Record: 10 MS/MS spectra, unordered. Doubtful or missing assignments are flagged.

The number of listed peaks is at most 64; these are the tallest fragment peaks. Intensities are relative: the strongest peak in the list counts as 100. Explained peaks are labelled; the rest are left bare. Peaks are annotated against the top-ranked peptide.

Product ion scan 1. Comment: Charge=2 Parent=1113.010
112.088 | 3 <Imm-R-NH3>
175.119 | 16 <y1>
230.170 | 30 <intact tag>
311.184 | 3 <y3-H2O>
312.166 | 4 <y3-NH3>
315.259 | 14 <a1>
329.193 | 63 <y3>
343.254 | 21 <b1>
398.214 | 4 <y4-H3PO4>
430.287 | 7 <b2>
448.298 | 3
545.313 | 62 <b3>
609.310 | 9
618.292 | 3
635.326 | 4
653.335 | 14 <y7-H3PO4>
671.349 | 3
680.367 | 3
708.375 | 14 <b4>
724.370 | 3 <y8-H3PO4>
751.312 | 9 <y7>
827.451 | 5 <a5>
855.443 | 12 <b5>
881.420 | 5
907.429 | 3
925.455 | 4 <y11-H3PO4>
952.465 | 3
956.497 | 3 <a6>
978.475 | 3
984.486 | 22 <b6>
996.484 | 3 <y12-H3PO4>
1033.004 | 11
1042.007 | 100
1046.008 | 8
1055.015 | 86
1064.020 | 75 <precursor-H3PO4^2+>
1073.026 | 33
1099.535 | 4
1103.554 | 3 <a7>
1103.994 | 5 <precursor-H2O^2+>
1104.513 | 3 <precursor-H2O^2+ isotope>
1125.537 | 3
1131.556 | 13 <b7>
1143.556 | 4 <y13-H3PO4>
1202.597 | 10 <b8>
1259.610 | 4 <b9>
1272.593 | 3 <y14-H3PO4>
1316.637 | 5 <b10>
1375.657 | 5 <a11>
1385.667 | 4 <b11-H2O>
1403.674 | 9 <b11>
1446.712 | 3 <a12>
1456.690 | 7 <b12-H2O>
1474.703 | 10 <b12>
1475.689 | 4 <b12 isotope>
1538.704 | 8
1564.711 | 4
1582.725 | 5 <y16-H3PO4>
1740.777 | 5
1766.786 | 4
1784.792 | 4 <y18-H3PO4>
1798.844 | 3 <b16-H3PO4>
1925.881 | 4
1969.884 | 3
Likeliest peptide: (tmt)-ISDYFEFAGGSAPGTS(ph)PGR (confident, 99%)
From protein: Serine/threonine-protein kinase tousled-like 2 (TLK2, Q86UE8) | Location: 84-102

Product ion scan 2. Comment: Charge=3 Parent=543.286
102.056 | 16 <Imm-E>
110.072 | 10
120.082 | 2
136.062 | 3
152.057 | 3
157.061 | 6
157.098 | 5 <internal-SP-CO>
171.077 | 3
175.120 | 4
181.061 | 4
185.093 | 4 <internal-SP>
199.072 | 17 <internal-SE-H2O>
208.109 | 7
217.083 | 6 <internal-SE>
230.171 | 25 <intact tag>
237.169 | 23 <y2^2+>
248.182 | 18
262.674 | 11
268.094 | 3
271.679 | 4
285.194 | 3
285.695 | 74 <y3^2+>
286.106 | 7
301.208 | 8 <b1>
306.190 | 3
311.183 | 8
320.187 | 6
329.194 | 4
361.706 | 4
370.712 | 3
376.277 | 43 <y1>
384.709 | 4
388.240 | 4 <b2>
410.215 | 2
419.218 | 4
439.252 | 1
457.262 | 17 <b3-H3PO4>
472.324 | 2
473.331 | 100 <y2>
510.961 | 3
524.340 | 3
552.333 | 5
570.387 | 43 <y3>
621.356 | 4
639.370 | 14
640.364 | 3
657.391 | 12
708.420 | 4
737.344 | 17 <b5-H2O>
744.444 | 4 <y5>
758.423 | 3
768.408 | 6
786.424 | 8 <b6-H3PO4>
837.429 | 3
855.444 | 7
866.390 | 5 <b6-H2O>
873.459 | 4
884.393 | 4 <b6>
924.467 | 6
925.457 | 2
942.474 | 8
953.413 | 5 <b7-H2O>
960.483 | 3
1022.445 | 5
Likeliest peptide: (tmt)-ASS(ph)LSESSPPK(tmt) (leaning, 75%); (tmt)-ASSLS(ph)ESSPPK(tmt) (doubtful, 20%)
The peaks do not settle the modification site.
From protein: LIM domain and actin-binding protein 1 (LIMA1, Q9UHB6) | Location: 367-377

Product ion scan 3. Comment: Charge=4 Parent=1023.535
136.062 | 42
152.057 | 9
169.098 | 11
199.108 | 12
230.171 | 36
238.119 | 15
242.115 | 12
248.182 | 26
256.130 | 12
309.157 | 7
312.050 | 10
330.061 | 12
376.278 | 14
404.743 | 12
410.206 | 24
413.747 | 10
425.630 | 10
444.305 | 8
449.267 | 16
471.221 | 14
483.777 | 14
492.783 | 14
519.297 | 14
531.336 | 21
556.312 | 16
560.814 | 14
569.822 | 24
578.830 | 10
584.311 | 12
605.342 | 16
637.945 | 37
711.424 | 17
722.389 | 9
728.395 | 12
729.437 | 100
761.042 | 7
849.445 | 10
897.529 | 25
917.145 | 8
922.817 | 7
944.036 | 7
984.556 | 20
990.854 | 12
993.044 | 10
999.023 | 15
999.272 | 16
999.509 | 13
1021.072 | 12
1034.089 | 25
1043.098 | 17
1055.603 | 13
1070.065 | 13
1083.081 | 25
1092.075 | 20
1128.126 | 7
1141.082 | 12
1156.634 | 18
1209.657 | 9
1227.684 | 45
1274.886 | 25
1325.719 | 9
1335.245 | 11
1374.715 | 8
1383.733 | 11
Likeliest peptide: not identified

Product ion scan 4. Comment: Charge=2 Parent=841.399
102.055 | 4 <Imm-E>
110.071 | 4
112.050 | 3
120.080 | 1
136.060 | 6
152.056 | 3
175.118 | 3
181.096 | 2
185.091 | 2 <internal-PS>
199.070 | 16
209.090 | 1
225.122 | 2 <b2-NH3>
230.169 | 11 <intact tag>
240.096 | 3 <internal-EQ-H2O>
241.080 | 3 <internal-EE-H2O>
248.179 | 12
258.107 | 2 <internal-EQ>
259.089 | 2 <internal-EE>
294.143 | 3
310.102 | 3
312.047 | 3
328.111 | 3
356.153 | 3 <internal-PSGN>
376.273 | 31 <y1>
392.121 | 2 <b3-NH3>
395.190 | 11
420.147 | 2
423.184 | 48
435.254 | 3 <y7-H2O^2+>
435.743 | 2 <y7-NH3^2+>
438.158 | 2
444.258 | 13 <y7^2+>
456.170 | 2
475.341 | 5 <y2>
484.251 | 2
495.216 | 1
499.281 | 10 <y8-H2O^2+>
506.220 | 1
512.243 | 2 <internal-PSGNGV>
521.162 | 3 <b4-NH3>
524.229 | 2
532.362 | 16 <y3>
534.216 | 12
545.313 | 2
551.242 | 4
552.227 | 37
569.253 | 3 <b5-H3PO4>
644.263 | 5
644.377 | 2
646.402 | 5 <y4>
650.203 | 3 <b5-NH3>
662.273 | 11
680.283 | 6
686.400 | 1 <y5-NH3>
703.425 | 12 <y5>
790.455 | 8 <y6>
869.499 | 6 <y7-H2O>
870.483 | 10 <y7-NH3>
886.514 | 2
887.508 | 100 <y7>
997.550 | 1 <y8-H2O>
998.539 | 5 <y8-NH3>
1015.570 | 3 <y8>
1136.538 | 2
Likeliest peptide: QLS(ph)EEQPSGNGVK(tmt) (confident, 99%)
From protein: mRNA (2'-O-methyladenosine-N(6)-)-methyltransferase (PCIF1, Q9H4Z3) | Location: 114-126

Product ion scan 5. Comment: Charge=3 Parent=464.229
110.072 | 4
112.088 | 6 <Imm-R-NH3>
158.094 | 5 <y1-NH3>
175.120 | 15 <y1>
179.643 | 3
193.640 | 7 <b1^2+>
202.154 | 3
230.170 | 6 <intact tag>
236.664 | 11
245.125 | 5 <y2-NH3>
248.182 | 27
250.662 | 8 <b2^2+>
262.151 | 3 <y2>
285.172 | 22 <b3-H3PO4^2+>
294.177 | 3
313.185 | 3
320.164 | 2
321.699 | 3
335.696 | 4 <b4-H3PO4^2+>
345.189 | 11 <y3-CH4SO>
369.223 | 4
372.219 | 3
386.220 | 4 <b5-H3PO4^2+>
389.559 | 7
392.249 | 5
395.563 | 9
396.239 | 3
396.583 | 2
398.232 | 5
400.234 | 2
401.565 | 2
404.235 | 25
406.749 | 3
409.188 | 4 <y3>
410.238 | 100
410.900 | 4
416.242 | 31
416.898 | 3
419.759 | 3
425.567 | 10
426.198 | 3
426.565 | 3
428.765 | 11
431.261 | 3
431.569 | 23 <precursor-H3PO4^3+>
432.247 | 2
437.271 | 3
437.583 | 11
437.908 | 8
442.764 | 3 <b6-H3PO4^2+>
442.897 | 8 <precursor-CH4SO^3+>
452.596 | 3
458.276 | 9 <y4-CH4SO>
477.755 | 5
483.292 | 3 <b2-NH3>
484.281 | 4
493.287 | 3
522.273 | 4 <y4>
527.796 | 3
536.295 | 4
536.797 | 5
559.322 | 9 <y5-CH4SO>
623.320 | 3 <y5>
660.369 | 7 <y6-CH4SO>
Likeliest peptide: (tmt)-RNS(ph)TTIM(ox)SR (leaning, 80%); (tmt)-RNST(ph)TIM(ox)SR (doubtful, 20%)
The peaks do not settle the modification site.
From protein: PABIR family member 2 (PABIR2, Q7Z309) | Location: 48-56

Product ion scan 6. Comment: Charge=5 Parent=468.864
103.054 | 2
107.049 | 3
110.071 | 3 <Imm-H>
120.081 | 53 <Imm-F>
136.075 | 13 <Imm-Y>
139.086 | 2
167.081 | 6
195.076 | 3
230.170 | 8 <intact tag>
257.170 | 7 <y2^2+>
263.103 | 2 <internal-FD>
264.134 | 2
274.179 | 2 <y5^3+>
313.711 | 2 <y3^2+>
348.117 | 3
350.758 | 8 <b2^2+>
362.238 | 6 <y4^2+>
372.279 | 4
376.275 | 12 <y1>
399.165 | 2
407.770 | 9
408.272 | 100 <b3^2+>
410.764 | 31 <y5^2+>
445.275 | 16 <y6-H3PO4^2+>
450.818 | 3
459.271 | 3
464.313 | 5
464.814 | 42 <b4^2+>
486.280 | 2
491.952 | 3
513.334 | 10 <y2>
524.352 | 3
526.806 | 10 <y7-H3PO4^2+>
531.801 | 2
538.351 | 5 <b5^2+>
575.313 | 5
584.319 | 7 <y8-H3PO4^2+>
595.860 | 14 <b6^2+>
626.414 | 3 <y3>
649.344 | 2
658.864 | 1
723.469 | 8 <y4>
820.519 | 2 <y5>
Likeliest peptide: (tmt)-LK(tmt)DLFDYS(ph)PPLHK(tmt) (confident, 99%)
From protein: Bcl-2-associated transcription factor 1 (BCLAF1, Q9NYF8) | Location: 505-517

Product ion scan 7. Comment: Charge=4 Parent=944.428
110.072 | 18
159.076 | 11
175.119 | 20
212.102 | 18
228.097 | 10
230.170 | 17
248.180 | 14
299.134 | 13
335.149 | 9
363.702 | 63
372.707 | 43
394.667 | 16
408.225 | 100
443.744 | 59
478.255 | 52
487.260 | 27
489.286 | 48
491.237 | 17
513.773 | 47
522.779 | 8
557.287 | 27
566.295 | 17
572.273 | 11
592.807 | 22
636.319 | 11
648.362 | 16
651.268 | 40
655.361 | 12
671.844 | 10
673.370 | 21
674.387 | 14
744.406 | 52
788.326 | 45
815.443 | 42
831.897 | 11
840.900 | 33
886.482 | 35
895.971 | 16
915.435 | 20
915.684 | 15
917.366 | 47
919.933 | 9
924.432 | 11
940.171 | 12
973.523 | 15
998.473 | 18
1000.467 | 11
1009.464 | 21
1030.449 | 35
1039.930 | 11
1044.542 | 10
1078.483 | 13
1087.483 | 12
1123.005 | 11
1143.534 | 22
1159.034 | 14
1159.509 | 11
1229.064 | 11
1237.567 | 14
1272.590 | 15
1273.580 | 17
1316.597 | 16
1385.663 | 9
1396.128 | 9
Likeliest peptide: unidentified

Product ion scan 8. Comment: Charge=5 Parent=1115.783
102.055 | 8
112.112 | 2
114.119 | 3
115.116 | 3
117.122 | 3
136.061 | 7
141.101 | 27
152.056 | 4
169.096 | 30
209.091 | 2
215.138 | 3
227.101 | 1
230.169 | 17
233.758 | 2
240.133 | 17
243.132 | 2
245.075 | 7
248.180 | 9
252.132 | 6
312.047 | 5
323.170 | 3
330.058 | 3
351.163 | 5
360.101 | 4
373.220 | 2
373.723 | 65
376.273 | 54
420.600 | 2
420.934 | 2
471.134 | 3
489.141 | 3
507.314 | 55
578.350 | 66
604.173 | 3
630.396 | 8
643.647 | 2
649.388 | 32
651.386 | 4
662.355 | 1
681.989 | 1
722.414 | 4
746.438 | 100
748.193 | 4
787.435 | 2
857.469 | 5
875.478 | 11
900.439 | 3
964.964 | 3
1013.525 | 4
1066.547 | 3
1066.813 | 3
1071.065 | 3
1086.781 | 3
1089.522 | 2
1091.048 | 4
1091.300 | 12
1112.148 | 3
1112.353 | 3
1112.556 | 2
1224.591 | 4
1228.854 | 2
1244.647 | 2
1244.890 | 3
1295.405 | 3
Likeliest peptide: none found

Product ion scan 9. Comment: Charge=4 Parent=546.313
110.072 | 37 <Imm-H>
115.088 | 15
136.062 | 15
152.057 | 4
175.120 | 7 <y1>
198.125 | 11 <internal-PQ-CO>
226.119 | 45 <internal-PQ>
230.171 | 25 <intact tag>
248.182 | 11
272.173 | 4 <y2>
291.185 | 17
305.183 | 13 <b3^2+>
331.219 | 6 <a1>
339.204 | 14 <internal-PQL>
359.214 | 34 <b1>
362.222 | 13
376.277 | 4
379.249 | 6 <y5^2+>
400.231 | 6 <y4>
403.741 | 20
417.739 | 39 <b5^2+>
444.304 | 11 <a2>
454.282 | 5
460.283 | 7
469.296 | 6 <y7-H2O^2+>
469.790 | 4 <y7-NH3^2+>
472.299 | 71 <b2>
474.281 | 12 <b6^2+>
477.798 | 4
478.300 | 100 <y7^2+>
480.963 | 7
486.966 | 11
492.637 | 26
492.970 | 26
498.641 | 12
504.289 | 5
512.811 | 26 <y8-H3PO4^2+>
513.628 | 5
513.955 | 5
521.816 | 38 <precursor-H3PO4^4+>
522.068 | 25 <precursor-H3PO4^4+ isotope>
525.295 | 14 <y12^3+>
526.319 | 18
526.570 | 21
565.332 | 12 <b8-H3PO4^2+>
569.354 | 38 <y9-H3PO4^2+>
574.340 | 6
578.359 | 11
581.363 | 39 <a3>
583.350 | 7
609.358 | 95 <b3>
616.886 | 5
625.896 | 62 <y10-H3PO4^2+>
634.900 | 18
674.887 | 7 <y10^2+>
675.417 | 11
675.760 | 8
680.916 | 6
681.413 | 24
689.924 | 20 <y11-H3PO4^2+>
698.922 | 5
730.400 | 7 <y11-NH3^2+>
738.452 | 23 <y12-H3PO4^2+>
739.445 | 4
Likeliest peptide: (tmt)-ELHPQLLS(ph)PTK(tmt)AGPR (confident, 98%)
From protein: Guanine nucleotide exchange factor for Rab-3A (RAB3IL1, Q8TBN0) | Location: 172-186

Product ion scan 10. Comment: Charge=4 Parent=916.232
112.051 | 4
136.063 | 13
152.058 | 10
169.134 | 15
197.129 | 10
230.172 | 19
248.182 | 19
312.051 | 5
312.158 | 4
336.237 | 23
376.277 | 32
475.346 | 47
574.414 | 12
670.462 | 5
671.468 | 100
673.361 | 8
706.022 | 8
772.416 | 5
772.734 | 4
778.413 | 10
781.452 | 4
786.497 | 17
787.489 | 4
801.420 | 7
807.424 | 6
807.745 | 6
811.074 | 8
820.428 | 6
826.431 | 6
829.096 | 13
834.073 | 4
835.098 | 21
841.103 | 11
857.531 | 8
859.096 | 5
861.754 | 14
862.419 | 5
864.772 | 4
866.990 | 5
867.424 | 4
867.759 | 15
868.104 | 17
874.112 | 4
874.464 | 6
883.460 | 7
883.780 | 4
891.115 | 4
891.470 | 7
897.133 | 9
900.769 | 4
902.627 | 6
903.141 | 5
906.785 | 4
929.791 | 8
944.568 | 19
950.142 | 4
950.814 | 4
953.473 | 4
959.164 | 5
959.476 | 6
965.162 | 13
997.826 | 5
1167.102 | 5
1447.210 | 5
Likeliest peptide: unassigned

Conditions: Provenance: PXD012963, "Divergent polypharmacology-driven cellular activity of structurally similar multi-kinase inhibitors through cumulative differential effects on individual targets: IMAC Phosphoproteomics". The sample was sourced from Homo sapiens. The study compares two structurally related multi-kinase inhibitors, foretinib and cabozantinib, in lung cancer cells to explain their different anticancer activity. This dataset holds IMAC phosphoproteomics of H1155 cells treated with either drug or DMSO in duplicate, with all six samples combined in one TMT 6-plex pool and split into fractions. The sample: strain: NCI-H1155; material: cells; health: lung cancer cell line; dose: 1 µM; time: 3 h; extract: IMAC phosphopeptide enrichment; tmt channels: DMSO vehicle, foretinib, cabozantinib (duplicates each). The measurements were made on Q Exactive.